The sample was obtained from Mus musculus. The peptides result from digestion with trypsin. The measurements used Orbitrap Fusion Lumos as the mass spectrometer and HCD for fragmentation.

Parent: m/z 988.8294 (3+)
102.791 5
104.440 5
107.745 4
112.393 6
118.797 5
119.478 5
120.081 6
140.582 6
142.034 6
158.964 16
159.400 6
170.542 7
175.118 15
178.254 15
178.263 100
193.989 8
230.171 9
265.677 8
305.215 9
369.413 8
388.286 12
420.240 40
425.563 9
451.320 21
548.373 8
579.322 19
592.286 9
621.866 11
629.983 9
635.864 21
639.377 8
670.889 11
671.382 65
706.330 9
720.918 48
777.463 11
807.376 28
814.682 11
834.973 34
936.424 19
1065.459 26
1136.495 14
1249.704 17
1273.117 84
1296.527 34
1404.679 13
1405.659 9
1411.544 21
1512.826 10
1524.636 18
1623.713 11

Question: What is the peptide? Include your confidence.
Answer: [+304.2071]-DWRPALNLAVLDC[+57.0215]AEETNSAVC[+57.0215]R - 99%

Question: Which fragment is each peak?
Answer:
m/z 175.12: y1
m/z 305.22: tag ion
m/z 420.24: b1
m/z 579.32: b7^2
m/z 592.29: y5
m/z 635.86: b8^2
m/z 671.38: b9^2
m/z 706.33: y6
m/z 720.92: b10^2
m/z 777.46: b11^2
m/z 807.38: y7
m/z 834.97: b12^2
m/z 936.42: y8
m/z 1065.46: y9
m/z 1136.50: y10
m/z 1273.12: y22^2
m/z 1296.53: y11
m/z 1411.54: y12
m/z 1524.64: y13
m/z 1623.71: y14

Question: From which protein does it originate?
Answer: Sulfhydryl oxidase 1 (Qsox1, Q8BND5), residues 92 to 114.

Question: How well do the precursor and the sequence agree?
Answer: The theoretical m/z is 988.8257, which gives an error of +3.7 ppm.